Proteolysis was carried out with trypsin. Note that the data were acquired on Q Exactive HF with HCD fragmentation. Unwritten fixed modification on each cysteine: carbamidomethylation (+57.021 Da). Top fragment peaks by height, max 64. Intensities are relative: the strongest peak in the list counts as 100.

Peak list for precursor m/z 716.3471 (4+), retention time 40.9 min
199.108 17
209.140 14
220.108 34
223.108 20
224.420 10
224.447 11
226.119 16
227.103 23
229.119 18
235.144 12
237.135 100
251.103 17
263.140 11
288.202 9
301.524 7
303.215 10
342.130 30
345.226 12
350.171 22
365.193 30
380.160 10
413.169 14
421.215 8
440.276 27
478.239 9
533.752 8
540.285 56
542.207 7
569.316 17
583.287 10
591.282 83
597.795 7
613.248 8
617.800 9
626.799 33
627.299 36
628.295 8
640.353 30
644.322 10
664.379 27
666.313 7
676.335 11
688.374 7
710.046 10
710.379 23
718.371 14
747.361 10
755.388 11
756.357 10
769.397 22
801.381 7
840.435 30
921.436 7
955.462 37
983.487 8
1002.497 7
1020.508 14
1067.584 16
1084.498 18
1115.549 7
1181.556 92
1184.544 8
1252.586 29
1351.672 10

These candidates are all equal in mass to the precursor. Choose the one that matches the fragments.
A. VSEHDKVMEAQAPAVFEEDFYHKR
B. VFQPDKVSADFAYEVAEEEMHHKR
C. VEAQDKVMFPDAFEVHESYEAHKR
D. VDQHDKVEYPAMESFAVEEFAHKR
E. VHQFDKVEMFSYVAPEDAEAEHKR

Answer: E

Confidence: 99%
Interpreted peaks:
303.215: y(2) +KR
440.276: y(3) +H
569.316: y(4) +E
640.353: y(5) +A
769.397: y(6) +E
840.435: y(7) +A
955.462: y(8) +D
478.239: y(8)++
1084.498: y(9) +E
1181.556: y(10) +P
591.282: y(10)++
1252.586: y(11) +A
626.799: y(11)++
1351.672: y(12) +V
676.335: y(12)++
801.381: y(14)++ +SY
237.135: b(2) +VH
365.193: b(3) +Q
627.299: b(5) +FD
755.388: b(6) +K
983.487: b(8) +VE
756.357: b(12)++
533.752: y(9)-H2O++
617.800: y(11)-H2O++
666.313: b(11)-NH3++
747.361: b(12)-H2O++
209.140: a(2)
199.108: PE-CO internal
223.108: SY-CO internal
227.103: PE internal
229.119: VE internal
235.144: YV-CO internal
251.103: SY internal
263.140: YV internal
342.130: PED internal
350.171: SYV internal
413.169: APED internal
542.207: PEDAE internal
613.248: PEDAEA internal